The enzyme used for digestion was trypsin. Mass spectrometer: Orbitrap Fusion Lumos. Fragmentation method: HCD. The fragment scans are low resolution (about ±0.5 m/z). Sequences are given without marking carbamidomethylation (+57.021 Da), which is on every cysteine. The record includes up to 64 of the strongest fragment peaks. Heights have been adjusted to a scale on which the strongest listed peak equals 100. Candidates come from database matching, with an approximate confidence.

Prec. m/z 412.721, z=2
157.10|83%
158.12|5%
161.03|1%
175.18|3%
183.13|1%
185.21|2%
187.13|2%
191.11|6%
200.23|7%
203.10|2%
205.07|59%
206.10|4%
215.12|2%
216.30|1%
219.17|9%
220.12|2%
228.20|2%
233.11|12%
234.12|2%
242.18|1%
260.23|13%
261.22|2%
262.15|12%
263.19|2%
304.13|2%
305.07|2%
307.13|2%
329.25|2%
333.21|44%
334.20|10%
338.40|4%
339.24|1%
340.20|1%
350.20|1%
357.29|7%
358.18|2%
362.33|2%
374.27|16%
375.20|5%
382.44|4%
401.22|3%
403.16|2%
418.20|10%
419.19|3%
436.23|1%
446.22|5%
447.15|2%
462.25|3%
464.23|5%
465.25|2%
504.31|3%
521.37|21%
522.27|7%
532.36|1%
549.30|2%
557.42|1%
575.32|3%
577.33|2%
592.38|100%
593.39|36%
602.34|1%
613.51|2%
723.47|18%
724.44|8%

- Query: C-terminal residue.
  Lysine (K).

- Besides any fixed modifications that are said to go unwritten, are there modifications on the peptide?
  No, none to report.

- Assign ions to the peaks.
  {"y2": 260.23, "y3": 374.27, "y4": 521.37, "y5": 592.38, "y6": 723.47, "b2": 233.11, "b3": 304.13, "y3-NH3": 357.29, "y4-NH3": 504.31, "y5-NH3": 575.32, "b2-H2O": 215.12, "a2": 205.07, "y3-NH3 13C": 358.18, "y3 13C": 375.20, "y4 13C": 522.27, "y5 13C": 593.39, "y6 13C": 724.44}

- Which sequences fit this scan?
  - TMAFNIK (near certain)